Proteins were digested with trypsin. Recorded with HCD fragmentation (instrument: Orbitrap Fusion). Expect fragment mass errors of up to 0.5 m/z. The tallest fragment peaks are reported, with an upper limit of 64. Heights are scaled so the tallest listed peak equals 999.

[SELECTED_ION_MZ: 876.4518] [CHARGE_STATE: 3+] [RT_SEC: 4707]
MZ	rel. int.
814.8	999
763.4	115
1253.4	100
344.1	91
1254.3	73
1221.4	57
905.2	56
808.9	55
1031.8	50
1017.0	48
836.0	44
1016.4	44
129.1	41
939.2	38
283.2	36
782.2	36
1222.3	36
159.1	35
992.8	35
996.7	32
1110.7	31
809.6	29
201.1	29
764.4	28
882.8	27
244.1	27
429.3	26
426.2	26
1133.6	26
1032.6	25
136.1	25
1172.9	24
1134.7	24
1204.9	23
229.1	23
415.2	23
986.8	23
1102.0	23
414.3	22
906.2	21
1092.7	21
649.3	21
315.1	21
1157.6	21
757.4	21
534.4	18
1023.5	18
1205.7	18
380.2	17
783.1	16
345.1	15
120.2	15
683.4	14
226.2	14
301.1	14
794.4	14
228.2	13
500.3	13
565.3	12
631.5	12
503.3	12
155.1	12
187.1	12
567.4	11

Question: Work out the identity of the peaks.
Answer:
- 649.3: y5
- 1133.6: y10
- 882.8: y15 2+
- 939.2: y16 2+ +L
- 1031.8: y18 2+ +GQ
- 763.4: y20 3+ +PQ
- 1172.9: y21 2+ +G
- 1221.4: y22 2+ +P
- 814.8: y22 3+
- 1253.4: b12
- 1254.3: b12 isotope

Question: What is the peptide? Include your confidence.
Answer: SVPGPQGQLQFNLQGALKDWSSNR 98%

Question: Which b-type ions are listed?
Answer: b12.